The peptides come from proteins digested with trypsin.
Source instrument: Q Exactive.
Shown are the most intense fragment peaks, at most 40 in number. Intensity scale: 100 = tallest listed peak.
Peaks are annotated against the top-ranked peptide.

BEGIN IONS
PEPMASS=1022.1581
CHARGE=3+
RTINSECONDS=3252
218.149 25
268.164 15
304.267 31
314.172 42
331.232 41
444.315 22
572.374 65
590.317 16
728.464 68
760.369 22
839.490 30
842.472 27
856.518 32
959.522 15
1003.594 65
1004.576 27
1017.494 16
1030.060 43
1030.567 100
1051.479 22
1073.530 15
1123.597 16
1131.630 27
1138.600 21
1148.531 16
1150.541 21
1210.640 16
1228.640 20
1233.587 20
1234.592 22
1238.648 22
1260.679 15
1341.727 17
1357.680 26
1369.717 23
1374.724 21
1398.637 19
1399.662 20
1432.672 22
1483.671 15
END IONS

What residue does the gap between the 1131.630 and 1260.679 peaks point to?
Observed difference: 129.049. Matching residue: glutamate (E). Residue mass: 129.043.

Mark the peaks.
218.149 y2 +AK, 331.232 y3 +L, 444.315 y4 +I, 572.374 y6 +GA, 728.464 y8 +GV, 856.518 y9 +Q, 1003.594 y10 +F, 1131.630 y11 +Q, 1260.679 y12 +E, 1374.724 y13 +N, 314.172 b3 +LAE, 590.317 b5 +LY, 1398.637 b12, 839.490 y9-NH3, 1357.680 y13-NH3, 1017.494 b9-H2O, 1148.531 b10-H2O

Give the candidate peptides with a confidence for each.
LAELYTEQSMMTYENEQFQGVGAILAK - 0.99

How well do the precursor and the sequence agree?
The calculated m/z is 1022.1596, so the error is -1.5 ppm.

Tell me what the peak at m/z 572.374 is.
At m/z 572.374: y6, corresponding to the last 6 residues (GAILAK), charge 1+.